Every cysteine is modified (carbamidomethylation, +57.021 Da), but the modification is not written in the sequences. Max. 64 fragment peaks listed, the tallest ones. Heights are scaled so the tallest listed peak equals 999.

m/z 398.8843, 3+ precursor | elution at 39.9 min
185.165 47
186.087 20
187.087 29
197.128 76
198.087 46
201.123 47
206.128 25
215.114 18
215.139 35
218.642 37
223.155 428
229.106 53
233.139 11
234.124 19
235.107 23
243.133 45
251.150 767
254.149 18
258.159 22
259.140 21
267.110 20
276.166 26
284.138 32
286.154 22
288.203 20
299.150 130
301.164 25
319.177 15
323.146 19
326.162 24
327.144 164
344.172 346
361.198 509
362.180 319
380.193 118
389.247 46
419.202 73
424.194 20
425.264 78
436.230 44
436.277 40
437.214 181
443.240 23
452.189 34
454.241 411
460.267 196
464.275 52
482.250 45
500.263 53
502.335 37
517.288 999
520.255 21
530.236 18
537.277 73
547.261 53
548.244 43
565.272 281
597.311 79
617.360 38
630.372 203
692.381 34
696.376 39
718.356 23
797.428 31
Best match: HLEGQLGVWR, probability 99%
Theoretical neutral mass: 1193.6305 Da; Precursor mass error: +0.4 ppm; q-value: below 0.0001; Source protein: Uncharacterized protein (LMXM_08_1100, E9AMI0); Measured neutral mass: 1193.631 Da
Identified fragments: [(361.20, "y2"), (460.27, "y3"), (517.29, "y4"), (630.37, "y5"), (251.15, "b2"), (380.19, "b3"), (437.21, "b4"), (565.27, "b5"), (344.17, "y2-NH3"), (443.24, "y3-NH3"), (500.26, "y4-NH3"), (233.14, "b2-H2O"), (362.18, "b3-H2O"), (419.20, "b4-H2O"), (547.26, "b5-H2O"), (548.24, "b5-NH3"), (718.36, "b7-NH3"), (223.16, "a2"), (537.28, "a5"), (186.09, "int(GQ)"), (215.14, "int(LE-CO)"), (243.13, "int(LE)"), (258.16, "int(VW-CO)"), (286.15, "int(VW)")]

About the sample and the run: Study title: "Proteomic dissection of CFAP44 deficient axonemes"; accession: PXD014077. Sampled organism(s): Leishmania mexicana MHOM/GT/2001/U1103. Promastigotes extracted with 1% octylglucoside, then 1M NaCl; flagellar skeletons purified by sucrose gradient centrifugation; FASP tryptic digestion; LC-MS/MS on Q Exactive; label-free quantitation (SINQ). Sample conditions: strain: MHOM/GT/2001/U1103 Cas9 T7; material: flagellar skeletons (axonemes) of promastigotes; genotype: parental (Cas9 T7); extract: detergent- and salt-insoluble flagellar skeleton fraction. The protein sample was treated with trypsin for digestion. The fragmentation method was HCD, and the measurements were made on Q Exactive.